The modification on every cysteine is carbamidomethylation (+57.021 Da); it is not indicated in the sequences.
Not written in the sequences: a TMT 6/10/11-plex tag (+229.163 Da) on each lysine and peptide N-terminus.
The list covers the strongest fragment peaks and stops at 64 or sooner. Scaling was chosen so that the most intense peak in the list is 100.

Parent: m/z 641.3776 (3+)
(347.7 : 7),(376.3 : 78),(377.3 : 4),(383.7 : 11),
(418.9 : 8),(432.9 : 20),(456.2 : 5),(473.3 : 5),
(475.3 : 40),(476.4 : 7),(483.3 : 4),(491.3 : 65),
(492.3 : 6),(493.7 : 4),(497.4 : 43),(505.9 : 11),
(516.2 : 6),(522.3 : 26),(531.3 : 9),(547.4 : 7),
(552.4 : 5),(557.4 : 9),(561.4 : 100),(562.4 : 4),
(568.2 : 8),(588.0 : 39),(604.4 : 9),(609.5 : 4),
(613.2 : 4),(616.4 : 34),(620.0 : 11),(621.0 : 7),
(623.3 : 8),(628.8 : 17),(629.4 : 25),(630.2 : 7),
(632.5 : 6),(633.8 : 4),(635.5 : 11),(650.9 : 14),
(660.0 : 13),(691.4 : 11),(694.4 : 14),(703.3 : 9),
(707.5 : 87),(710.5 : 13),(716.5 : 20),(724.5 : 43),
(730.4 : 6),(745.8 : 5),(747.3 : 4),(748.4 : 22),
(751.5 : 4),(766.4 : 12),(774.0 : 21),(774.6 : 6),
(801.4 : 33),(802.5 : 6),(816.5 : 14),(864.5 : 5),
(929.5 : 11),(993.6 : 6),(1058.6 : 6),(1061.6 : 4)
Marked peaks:
* 376.3 = y1 +K
* 491.3 = y2 +D
* 604.4 = y3 +L
* 691.4 = y4 +S
* 748.4 = y5 +G
* 703.3 = b5
* 816.5 = b6 +L
* 1061.6 = b9 +STG
* 531.3 = b9++
* 588.0 = b10++ +I
* 616.4 = b11++ +G
* 660.0 = b12++ +S
* 716.5 = b13++ +L
* 774.0 = b14++ +D
* 473.3 = y2-H2O
* 730.4 = y5-H2O
* 522.3 = b9-H2O++
* 650.9 = b12-H2O++
* 707.5 = b13-H2O++
* 635.5 = p-H2O+++
* 377.3 = y1 iso1
* 492.3 = y2 iso1
Proposed peptide: TSTAILSTGIGSLDK
Estimated confidence: 0.99
PTMs: only the fixed ones
Precursor error: -1.4 ppm
Source protein: DNA repair protein RAD51 homolog 4 (RAD51D, O75771)
Protein's organism: Homo sapiens

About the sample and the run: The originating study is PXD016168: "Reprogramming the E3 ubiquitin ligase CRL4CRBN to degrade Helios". Derived from Homo sapiens. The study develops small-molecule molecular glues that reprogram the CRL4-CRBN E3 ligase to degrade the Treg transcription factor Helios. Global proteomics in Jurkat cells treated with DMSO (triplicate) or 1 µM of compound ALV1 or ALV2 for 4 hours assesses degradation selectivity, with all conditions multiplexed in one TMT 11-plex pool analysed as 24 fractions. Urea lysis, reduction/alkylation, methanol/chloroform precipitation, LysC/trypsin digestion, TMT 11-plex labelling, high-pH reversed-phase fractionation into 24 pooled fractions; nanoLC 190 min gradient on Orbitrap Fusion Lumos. Digested with trypsin. MS instrument: Orbitrap Fusion Lumos | fragmentation: CID. Fragment tolerance: 0.5 m/z.